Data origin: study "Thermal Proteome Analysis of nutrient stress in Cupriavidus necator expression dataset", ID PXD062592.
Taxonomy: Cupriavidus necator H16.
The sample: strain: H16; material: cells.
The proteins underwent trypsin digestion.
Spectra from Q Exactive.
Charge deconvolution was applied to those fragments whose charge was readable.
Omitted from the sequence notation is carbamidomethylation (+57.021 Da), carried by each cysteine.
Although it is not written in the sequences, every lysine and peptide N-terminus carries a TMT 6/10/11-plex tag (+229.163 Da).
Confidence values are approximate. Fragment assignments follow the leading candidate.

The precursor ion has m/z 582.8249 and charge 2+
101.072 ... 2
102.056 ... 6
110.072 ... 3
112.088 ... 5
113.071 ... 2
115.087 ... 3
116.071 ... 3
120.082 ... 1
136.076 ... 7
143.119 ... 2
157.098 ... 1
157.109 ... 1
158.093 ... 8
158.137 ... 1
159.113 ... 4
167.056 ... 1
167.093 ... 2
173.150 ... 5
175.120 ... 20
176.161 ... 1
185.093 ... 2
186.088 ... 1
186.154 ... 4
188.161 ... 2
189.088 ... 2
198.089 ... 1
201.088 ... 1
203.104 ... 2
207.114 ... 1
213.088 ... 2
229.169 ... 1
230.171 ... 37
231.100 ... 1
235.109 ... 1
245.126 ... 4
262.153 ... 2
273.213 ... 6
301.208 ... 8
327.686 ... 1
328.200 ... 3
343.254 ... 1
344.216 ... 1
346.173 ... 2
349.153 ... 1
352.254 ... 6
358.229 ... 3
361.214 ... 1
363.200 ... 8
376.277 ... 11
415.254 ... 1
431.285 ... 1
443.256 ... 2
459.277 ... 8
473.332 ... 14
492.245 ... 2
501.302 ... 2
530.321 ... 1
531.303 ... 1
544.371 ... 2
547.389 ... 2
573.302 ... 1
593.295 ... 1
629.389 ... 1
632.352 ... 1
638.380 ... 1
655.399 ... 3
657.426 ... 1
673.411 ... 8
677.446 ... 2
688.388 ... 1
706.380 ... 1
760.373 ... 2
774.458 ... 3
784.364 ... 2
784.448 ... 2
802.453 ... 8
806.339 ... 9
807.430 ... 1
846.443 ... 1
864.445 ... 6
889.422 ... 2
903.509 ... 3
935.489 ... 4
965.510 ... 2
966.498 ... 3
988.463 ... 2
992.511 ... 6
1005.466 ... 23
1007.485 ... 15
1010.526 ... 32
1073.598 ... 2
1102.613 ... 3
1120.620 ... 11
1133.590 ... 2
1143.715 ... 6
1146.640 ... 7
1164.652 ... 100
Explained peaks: 175.12 = y1+ +R, 262.15 = y2+ +S, 363.20 = y3+ +T, 492.25 = y4+ +E, 593.30 = y5+ +T, 706.38 = y6+ +L, 807.43 = y7+ +T, 864.45 = y8+ +G, 301.21 = b1+ +A, 358.23 = b2+ +G, 459.28 = b3+ +T, 673.41 = b5+ +LT, 802.45 = b6+ +E, 903.51 = b7+ +T, 157.11 = y1-H2O+, 158.09 = y1-NH3+, 245.13 = y2-NH3+, 346.17 = y3-NH3+, 846.44 = y8-H2O+, 655.40 = b5-H2O+, 784.45 = b6-H2O+, 273.21 = a1+, 431.29 = a3+, 774.46 = a6+, 1164.65 = precursor+, 102.06 = imm(E), 112.09 = imm(R-NH3), 230.17 = tag ion
Putative peptide: AGTLTETSR
Probability: 99%
Modifications: only the fixed ones
Chemical formula: C45[13C]4H86N13[15N]O18
Precursor mass error: +0.3 ppm
Bonds covered: 8 of 8
Protein's organism: Cupriavidus necator
Specificity: one end was not made by the enzyme
Order taken from the database: none